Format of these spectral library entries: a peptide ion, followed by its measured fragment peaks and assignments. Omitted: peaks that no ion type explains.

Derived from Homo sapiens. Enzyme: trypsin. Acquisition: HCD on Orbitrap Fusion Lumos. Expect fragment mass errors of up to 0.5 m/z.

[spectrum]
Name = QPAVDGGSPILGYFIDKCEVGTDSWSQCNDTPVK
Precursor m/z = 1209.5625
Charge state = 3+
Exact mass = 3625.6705
   Peak m/z  height (%)         ion
     1203.8         100 precursor-H2O^3
     1458.0          39       y26^2
     1616.2          30       y30^2
      343.2          29          y3
      444.3          21          y4
     1558.8          21       y29^2
     1296.3          20       y23^2
     1353.2          19 y24^2 or b26-H2O^2
      494.4          15      b5-NH3
     1074.4          12 b21^2 or b12-H2O
     1112.9          11       y20^2
     1607.3          11   y30-H2O^2
      379.2          11      b4-NH3
      904.5          11 y8 or b10-H2O
     1318.8          10       b25^2
      280.2           9 y5^2 or b3-NH3
      226.2           9          b2
      159.1           8       Imm-W
     1268.1           8       y22^2
      493.3           8      b5-H2O
     1237.7           8     b13-H2O
     1385.7           8     b14-NH3
     1017.7           8     b11-H2O
      208.2           8      b2-H2O
     1186.6           7       y21^2
      445.2           7      y4 13C
     1613.8           7     b16-NH3
     1997.0           6         y18
     1159.5           6     y10-H2O
      378.2           6      b4-H2O
     1115.7           6   b22-H2O^2
     1501.7           6       y27^2
      368.2           6          a4
Probability correct: 99%